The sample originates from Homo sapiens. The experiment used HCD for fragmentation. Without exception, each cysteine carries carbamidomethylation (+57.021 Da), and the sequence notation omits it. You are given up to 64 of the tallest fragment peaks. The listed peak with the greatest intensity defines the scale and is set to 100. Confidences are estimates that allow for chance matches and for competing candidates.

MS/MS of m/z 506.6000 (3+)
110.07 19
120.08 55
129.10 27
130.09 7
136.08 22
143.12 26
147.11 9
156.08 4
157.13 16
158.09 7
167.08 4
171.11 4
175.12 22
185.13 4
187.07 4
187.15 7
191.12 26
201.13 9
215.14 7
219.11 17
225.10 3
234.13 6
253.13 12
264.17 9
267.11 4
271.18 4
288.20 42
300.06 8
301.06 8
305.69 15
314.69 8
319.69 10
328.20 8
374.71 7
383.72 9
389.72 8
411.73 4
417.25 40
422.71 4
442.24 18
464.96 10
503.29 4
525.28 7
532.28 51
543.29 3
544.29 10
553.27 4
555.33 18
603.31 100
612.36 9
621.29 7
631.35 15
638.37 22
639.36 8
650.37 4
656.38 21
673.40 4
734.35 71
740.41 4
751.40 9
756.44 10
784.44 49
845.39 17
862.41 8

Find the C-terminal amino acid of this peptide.
The residue is arginine (R).

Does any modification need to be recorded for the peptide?
Yes, record acetylation on the N-terminus.

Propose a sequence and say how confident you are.
(ac)-KRDLTQMADELR 0.99

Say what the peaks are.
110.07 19 ?
120.08 55 ?
129.10 27 ?
130.09 7 ?
136.08 22 ?
143.12 26 a1
147.11 9 ?
156.08 4 ?
157.13 16 ?
158.09 7 y1-NH3
167.08 4 ?
171.11 4 b1
175.12 22 y1
185.13 4 ?
187.07 4 internal-AD
187.15 7 internal-LT-CO
191.12 26 ?
201.13 9 ?
215.14 7 internal-LT
219.11 17 ?
225.10 3 ?
234.13 6 ?
253.13 12 ?
264.17 9 ?
267.11 4 ?
271.18 4 y2-NH3
288.20 42 y2
300.06 8 ?
301.06 8 ?
305.69 15 ?
314.69 8 ?
319.69 10 b5-H2O^2
328.20 8 ?
374.71 7 ?
383.72 9 b6-H2O^2
389.72 8 ?
411.73 4 ?
417.25 40 y3
422.71 4 y7-H2O^2
442.24 18 b3
464.96 10 ?
503.29 4 ?
525.28 7 ?
532.28 51 y4
543.29 3 ?
544.29 10 ?
553.27 4 ?
555.33 18 b4
603.31 100 y5
612.36 9 ?
621.29 7 ?
631.35 15 ?
638.37 22 b5-H2O
639.36 8 ?
650.37 4 ?
656.38 21 b5
673.40 4 ?
734.35 71 y6
740.41 4 ?
751.40 9 ?
756.44 10 a6
784.44 49 b6
845.39 17 y7-NH3
862.41 8 y7

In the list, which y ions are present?
y1, y2, y3, y4, y5, y6 and y7.